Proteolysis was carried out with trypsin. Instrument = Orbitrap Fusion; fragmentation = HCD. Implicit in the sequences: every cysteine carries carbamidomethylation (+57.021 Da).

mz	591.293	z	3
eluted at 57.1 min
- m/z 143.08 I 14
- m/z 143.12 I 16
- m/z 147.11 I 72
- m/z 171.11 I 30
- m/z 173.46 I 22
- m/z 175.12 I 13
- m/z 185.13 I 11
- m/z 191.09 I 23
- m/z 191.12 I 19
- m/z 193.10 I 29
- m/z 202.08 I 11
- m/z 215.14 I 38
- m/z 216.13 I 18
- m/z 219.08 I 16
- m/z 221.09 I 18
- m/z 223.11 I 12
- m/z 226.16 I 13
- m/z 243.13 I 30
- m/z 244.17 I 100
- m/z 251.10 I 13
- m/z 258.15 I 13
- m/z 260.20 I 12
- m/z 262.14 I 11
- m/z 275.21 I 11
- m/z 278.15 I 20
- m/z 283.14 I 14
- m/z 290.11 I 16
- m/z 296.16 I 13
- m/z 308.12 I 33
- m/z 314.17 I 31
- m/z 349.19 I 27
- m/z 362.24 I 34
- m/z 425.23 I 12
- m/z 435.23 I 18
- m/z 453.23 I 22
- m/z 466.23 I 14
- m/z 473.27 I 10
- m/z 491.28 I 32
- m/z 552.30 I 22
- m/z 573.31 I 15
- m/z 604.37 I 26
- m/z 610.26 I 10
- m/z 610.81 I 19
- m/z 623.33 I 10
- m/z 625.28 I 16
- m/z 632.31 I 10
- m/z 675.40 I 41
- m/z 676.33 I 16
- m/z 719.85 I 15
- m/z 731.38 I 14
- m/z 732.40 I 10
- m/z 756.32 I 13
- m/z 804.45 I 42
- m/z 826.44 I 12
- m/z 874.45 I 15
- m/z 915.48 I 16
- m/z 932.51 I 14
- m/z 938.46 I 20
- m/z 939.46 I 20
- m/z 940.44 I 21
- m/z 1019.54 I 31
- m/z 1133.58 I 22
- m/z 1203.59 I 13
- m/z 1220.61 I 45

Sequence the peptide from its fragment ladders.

Precursor at m/z 591.293 and 3+, hence neutral mass 1770.857 Da.

Series: y; read from: C-terminus; start: water plus a proton (19.018):
y1 147.11: +128.09 = K
y2 275.21: +128.10 = K
y3 362.24: +87.03 = S
y4 491.28: +129.04 = E
y5 604.37: +113.09 = L/I
y6 675.40: +71.03 = A
y7 804.45: +129.05 = E
y8 932.51: +128.06 = Q
y9 1019.54: +87.03 = S
y10 1133.58: +114.04 = N
y11 1220.61: +87.03 = S
The whole peptide (MH+) lies 551.25 above the last y ion, matching residues not identified by this step

Partial sequence: <551.25>SNSQEALESKK. Read L as L or I.

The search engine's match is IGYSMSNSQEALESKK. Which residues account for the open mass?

551.25: IGYSM, 551.241 by calculation
Peptide mass: 1770.846 Da (calculated).

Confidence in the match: probable, 90%
What each peak is:
143.12 a2
147.11 y1
171.11 b2
275.21 y2
290.11 int GYS-H2O
296.16 int EAL-H2O
308.12 int GYS
314.17 int EAL
362.24 y3
473.27 y4-H2O
491.28 y4
604.37 y5
610.81 y11++
675.40 y6
676.33 y12++
719.85 y13++
804.45 y7
915.48 y8-NH3
932.51 y8
1019.54 y9
1133.58 y10
1203.59 y11-NH3
1220.61 y11